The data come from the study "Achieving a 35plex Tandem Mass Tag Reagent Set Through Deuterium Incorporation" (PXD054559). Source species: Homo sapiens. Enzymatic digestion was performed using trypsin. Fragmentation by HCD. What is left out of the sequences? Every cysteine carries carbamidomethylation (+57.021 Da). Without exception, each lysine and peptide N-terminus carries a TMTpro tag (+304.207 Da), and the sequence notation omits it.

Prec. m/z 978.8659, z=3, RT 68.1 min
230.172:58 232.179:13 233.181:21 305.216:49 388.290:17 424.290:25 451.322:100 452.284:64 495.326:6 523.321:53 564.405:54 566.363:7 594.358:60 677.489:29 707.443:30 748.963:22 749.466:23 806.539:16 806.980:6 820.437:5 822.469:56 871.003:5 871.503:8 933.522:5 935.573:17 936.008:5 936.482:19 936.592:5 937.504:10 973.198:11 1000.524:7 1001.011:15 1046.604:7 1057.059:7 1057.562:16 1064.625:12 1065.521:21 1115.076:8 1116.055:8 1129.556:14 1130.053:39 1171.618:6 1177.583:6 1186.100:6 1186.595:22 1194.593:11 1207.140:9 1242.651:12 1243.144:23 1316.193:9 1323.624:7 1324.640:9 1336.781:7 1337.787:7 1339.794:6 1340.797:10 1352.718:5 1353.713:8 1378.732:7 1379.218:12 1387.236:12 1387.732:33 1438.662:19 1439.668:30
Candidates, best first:
1. FAALDNEEEDKEEEIIK | 99%
PTMs: only the fixed ones
Formula: C111[13C]21H211N23[15N]6O44
Theoretical neutral mass: 2933.5691 Da
Precursor mass error: +2.3 ppm
Explained intensity: 66%
Cleavages seen: 14 of 16
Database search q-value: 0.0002
From protein: ATP-binding cassette sub-family F member 1 (ABCF1, Q8NE71)
Taxon: Homo sapiens
Neutral mass: 2933.576 Da
Annotated peaks: 305.216 = cleaved tag; 424.290 = a1+; 451.322 = y1+; 452.284 = b1+; 495.326 = a2+; 523.321 = b2+; 564.405 = y2+; 566.363 = a3+; 594.358 = b3+; 677.489 = y3+; 707.443 = b4+; 748.963 = y7++; 749.466 = y7++ 13C; 806.539 = y4+; 820.437 = int(KEEE); 822.469 = b5+; 871.003 = y9++; 871.503 = y9++ 13C; 935.573 = y5+; 973.198 = prec-NH3+++; 1000.524 = b12++; 1046.604 = y6-H2O+; 1057.059 = y12++; 1057.562 = y12++ 13C; 1064.625 = y6+; 1129.556 = b14++; 1177.583 = b8-NH3+; 1186.100 = b15++; 1194.593 = b8+; 1242.651 = b16++; 1243.144 = b16++ 13C; 1323.624 = b9+; 1438.662 = b10+; 1439.668 = b10+ 13C